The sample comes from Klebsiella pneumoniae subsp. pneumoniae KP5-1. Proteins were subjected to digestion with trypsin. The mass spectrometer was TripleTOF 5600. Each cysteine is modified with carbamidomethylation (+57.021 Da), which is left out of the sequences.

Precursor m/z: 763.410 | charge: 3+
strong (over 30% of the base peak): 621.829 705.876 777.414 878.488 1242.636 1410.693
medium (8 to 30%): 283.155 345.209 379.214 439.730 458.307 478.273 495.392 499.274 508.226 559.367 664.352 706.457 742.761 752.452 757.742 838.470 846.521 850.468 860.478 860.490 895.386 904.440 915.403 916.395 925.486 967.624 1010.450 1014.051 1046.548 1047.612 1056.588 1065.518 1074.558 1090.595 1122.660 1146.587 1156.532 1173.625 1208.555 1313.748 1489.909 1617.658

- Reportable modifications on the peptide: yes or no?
  No.

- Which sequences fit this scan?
  1) HQLVWLTPAPANNTWTIAVR, 0.99

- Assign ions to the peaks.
  m/z 345.209: y3+
m/z 458.307: y4+
m/z 559.367: y5+
m/z 1074.558: y9+
m/z 1242.636: y11+
m/z 621.829: y11++
m/z 1313.748: y12+
m/z 1410.693: y13+
m/z 705.876: y13++
m/z 379.214: b3+
m/z 478.273: b4+
m/z 664.352: b5+
m/z 777.414: b6+
m/z 878.488: b7+
m/z 439.730: b7++
m/z 1046.548: b9+
m/z 1056.588: y9-H2O+
m/z 860.478: b7-H2O+
m/z 757.742: precursor-NH3+++

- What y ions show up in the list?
  y3, y4, y5, y9, y11, y12 and y13.

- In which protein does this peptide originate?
  Glycine betaine/choline ABC transporter membrane protein (opuBC, A0A8B4UEY6), residues 116 to 135; the same sequence is also encoded elsewhere (other genes: 4).

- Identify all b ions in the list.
  b3, b4, b5, b6, b7 and b9.